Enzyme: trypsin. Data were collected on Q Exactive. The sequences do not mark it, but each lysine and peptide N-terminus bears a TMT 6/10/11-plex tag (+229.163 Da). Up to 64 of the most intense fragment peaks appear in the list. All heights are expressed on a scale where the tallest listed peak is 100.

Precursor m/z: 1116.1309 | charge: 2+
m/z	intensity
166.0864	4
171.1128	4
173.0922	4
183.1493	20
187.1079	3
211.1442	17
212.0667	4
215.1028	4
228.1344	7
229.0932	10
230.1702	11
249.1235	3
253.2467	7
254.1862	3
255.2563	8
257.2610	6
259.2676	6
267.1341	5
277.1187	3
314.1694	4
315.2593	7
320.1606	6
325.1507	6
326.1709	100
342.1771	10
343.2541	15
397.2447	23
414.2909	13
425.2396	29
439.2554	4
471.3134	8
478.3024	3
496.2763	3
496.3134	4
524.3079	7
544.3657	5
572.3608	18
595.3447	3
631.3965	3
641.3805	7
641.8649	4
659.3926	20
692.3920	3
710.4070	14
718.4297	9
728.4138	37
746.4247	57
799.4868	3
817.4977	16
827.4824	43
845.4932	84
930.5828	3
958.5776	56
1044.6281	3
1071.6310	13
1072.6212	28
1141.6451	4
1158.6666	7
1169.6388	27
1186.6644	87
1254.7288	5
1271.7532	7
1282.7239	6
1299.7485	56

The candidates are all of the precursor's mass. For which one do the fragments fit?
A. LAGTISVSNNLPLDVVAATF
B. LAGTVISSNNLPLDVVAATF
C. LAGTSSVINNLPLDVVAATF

C
Matched fragment ions of the b and y series: 10 for A, 10 for B and 13 for C.

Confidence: 0.99
Fragment matches: 166.0864 y1, 267.1341 y2, 343.2541 b1, 414.2909 b2, 471.3134 b3, 572.3608 b4, 659.3926 b5, 746.4247 b6, 845.4932 b7, 958.5776 b8, 1072.6212 b9, 1186.6644 b10, 1299.7485 b11, 249.1235 y2-H2O, 320.1606 y3-H2O, 641.3805 b5-H2O, 728.4138 b6-H2O, 827.4824 b7-H2O, 1169.6388 b10-NH3, 1282.7239 b11-NH3, 315.2593 a1, 544.3657 a4, 631.3965 a5, 718.4297 a6, 817.4977 a7, 930.5828 a8, 1044.6281 a9, 1158.6666 a10, 1271.7532 a11, 171.1128 internal VA, 173.0922 internal AT, 183.1493 internal LP-CO, 187.1079 internal SV, 211.1442 internal LP, 215.1028 internal DV, 228.1344 internal IN, 229.0932 internal NN, 314.1694 internal DVV, 326.1709 internal PLD, 342.1771 internal INN, 425.2396 internal PLDV, 439.2554 internal LPLD, 524.3079 internal PLDVV, 595.3447 internal PLDVVA, 230.1702 tag ion